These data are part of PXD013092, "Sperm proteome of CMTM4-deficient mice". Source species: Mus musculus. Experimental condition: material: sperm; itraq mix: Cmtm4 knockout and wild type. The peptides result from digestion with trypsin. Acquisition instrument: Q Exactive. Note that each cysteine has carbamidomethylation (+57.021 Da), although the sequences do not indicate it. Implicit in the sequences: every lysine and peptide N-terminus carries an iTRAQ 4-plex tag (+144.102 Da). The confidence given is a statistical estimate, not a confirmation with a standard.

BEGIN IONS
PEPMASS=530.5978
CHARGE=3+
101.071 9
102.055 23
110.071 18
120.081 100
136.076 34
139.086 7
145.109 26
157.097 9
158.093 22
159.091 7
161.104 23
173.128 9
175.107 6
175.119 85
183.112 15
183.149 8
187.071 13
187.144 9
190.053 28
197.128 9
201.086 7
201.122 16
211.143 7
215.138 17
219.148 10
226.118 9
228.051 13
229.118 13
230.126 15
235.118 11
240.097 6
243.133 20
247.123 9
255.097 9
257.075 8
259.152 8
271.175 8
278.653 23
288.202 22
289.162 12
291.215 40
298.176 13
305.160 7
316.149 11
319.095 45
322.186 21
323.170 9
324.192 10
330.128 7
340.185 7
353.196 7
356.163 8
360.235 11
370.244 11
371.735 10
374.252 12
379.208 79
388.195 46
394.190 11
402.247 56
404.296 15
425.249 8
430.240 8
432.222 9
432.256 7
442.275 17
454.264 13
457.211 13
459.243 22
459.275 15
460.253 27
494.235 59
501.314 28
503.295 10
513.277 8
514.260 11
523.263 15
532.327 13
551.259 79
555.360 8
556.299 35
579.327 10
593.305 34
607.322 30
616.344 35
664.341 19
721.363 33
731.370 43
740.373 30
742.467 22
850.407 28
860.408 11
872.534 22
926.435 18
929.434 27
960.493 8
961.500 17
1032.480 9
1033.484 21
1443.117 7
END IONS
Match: NEYIGEFVN(+0.98)GFR [99%]
PTMs: deamidation on N9; Elemental formula: C70[13C]3H104N17[15N]O22; Calculated monoisotopic mass: 1588.7644 Da; Explained intensity: 39%; Backbone bonds with an ion: 11 of 11; Organism: Mus musculus; Order not fixed by the main ion series: none
Matched peaks: y1 +R (175.119); y2 +F (322.186); y3 +G (379.208); y4 +N(+0.98) (494.235); y5 +V (593.305); y6 +F (740.373); y8 +GE (926.435); b1 +N (259.152); b2 +E (388.195); b3 +Y (551.259); b4 +I (664.341); b5 +G (721.363); b6 +E (850.407); y1-NH3 (158.093); y2-NH3 (305.160); a3 (523.263); imm E (102.055); imm F (120.081); imm Y (136.076); whole tag (145.109)